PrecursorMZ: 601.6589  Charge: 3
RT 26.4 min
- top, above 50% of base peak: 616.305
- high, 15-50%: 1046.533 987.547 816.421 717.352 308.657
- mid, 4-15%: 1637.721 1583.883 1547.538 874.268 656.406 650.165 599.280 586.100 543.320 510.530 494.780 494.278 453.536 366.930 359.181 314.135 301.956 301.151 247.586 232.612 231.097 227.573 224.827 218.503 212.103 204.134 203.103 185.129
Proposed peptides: {"KKGQTITTEVTPNNSGK": "90%"}
Modified residues: none
Formula: C75H131N23O28
Error: +0.8 ppm
Bond coverage: 6 of 16
Protein match: Zinc metalloprotease (CT0124, Q8KG44)
Position in protein: 291-307
Peak labels: 204.134 y2, 616.305 y6, 308.657 y6^2, 717.352 y7, 359.181 y7^2, 816.421 y8, 543.320 b5, 656.406 b6, 987.547 b9, 494.278 b9^2, 599.280 y6-NH3, 203.103 int(TT), 212.103 int(PN), 231.097 int(TE), 494.780 b9^2 iso1

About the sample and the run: Species of origin: Chlorobaculum tepidum TLS. Sample details: material: extracellular sulfur globules; time: 40 hours post incubation. Digestion protease: trypsin. Fragmented by HCD.